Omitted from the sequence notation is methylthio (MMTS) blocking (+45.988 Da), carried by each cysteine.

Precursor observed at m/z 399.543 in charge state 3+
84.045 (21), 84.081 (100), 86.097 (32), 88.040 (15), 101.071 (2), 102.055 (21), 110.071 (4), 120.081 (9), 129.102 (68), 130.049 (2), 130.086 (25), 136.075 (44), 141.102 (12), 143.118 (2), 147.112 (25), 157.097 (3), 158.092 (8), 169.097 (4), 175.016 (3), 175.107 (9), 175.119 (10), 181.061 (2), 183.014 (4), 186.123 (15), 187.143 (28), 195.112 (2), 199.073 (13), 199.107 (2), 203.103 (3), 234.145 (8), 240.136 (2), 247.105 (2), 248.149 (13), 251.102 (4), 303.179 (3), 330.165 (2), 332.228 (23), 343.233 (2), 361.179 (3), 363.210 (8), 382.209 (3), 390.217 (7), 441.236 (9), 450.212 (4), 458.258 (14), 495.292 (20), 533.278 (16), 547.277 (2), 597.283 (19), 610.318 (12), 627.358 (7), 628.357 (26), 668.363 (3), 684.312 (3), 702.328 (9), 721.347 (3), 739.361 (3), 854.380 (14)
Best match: KTLDEN[Deamidated]YGKK
Certainty: secure
Mods: deamidation on N6; Molecular formula: C52H85N13O19; Explained intensity: 66%; Source protein: Farnesyl pyrophosphate synthase (ERG20, P08524); Taxon: Saccharomyces cerevisiae; Order not shown by the fragments: K1-L3, G8-K9
Annotated peaks:
  84.081 K-NH3 immonium
  129.102 y1-H2O
  136.075 Y immonium
  86.097 L/I immonium
  147.112 y1
  130.086 y1-NH3
  332.228 y3
  84.045 E-H2O immonium
  102.055 E immonium
  495.292 y4
  88.040 D immonium
  854.380 y7
  458.258 b4
  248.149 y4++
  610.318 y5
  441.236 b4-NH3
  702.328 b6
  739.361 y6
  721.347 y6-H2O
  361.179 y6-H2O++
  684.312 b6-H2O
  343.233 b3
  330.165 internal-TLD

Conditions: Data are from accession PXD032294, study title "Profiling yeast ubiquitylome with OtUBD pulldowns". The analysed material came from Saccharomyces cerevisiae. Sample details: material: whole cell lysate, affinity pulldown eluate; medium: YPD; time: mid-exponential phase. Protein digestion was performed with trypsin. The instrument in this experiment was Q Exactive.